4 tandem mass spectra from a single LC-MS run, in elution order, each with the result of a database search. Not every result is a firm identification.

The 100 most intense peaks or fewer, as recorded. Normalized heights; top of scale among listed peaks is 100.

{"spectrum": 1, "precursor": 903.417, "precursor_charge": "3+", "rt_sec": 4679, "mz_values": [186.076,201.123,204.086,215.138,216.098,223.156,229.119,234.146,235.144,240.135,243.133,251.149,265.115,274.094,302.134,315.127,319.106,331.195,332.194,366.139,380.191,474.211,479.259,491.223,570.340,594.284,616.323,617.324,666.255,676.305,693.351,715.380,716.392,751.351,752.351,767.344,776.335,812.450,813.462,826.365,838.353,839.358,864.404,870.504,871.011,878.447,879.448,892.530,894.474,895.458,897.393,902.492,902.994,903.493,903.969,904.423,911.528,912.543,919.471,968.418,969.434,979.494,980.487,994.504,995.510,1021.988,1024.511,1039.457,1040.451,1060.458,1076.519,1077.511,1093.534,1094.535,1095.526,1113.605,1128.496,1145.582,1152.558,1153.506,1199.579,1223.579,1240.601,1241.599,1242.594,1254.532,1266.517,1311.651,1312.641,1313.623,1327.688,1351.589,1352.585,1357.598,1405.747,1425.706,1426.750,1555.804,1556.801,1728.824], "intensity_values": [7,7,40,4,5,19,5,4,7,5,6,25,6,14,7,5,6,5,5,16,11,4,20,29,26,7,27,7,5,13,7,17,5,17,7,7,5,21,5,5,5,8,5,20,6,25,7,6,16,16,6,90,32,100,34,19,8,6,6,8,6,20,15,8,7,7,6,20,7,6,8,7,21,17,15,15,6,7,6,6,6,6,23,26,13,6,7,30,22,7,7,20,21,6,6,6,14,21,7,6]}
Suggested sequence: no reliable match

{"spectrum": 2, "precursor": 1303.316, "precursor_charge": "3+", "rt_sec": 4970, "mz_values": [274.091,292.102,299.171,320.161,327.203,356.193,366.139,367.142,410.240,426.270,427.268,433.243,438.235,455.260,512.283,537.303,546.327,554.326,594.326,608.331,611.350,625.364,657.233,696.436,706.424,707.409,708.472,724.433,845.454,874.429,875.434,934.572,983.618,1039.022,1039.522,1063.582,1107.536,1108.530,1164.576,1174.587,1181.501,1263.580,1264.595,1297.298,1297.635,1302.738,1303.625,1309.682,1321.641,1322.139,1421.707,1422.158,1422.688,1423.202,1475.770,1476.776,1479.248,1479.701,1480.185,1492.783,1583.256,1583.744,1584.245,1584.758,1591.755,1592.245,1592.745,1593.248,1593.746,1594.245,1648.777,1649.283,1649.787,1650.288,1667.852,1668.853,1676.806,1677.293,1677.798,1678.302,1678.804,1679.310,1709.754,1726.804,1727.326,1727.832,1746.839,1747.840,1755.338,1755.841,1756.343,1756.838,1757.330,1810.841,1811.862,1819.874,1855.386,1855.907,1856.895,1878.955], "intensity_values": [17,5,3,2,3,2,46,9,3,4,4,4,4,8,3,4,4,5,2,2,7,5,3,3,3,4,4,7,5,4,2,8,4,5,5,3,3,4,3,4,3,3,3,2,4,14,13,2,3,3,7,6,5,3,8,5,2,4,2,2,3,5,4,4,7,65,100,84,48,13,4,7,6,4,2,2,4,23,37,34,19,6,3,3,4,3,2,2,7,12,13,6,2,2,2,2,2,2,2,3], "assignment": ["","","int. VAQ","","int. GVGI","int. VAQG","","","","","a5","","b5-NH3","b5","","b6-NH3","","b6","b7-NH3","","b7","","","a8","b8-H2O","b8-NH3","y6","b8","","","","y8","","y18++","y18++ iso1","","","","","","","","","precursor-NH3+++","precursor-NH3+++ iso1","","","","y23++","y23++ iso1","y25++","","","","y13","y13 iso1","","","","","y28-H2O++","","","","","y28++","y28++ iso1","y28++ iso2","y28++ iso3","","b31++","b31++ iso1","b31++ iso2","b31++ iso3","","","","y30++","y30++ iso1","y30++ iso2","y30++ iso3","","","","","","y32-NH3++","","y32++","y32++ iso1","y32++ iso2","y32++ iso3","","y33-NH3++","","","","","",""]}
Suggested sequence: VVAQGVGIPEDSIFTMADRGEC(+57.02)VPGEQ(+0.98)EPEPILIPR with an M+1 precursor - fairly high

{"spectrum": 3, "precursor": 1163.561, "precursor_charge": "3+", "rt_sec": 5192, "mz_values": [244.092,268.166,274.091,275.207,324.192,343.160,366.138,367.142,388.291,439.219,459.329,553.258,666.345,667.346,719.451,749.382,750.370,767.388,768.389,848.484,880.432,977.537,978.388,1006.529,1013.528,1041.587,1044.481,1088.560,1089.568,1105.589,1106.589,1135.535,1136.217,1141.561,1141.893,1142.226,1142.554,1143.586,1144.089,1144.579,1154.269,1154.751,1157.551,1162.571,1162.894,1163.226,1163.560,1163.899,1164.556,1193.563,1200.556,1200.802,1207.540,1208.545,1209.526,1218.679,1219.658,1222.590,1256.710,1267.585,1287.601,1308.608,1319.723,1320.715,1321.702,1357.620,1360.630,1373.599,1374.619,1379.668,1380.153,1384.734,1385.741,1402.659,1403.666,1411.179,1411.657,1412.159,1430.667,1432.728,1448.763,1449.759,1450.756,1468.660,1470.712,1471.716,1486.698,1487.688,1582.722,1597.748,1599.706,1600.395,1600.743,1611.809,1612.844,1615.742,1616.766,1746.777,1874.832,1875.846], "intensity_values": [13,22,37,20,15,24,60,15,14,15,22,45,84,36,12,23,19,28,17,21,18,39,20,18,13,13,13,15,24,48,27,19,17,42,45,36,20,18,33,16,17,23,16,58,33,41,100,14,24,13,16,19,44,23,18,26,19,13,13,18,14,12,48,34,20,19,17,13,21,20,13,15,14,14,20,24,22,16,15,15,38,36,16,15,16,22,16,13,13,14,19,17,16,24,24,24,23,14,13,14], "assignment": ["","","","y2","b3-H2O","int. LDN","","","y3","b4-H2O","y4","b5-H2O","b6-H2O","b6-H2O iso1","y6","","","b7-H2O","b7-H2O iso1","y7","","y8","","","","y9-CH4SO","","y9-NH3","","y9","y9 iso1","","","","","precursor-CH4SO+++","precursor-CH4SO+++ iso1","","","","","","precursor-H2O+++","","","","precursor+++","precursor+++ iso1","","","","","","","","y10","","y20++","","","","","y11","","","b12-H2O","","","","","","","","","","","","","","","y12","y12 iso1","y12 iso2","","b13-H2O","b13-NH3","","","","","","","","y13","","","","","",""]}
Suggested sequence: Q(+0.98)VLDNLTMEKSDLEMQ(+0.98)YETLQEELM(+15.99)ALKK - medium; Q(+0.98)VLDNLTMEKSDLEMQYETLQEELM(+15.99)ALKK with an M+1 precursor - very low

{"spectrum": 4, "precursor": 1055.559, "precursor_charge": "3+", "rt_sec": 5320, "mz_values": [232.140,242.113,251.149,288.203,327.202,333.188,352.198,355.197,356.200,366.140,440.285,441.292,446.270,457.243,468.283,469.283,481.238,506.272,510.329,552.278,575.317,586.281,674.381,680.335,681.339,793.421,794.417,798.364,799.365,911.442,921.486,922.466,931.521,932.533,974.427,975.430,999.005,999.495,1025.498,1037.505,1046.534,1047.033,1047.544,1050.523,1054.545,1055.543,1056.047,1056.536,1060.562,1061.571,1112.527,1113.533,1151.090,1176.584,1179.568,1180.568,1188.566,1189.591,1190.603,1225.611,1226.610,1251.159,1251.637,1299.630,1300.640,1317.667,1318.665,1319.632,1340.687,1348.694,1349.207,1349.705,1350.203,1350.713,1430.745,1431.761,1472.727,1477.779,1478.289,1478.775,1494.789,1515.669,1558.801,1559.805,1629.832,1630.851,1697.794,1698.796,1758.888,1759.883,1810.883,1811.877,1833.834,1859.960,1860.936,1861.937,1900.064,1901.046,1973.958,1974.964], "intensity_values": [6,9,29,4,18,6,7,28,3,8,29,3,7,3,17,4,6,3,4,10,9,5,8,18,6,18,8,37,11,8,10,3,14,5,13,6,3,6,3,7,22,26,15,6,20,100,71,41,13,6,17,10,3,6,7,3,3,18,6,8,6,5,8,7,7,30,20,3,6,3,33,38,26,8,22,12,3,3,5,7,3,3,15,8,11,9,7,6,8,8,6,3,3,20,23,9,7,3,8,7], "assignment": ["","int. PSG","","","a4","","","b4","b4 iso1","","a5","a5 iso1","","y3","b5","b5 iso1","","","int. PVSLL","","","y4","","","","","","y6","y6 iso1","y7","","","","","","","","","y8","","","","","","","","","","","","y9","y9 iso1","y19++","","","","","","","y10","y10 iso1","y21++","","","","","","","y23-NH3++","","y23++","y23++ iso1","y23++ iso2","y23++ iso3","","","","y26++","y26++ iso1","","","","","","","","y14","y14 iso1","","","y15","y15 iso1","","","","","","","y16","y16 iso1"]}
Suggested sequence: LPSGLPVSLLTLYLDN(+0.98)NKISNIPDEYFK - fairly high; LPSGLPVSLLTLYLDNN(+0.98)KISNIPDEYFK - very low
The doubt is over which residue is modified.

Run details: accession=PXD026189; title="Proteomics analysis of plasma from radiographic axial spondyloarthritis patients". Biological source: Homo sapiens. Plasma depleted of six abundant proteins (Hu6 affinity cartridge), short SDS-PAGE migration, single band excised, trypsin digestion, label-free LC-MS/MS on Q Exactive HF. The protease here was trypsin. The instrument used was Q Exactive HF.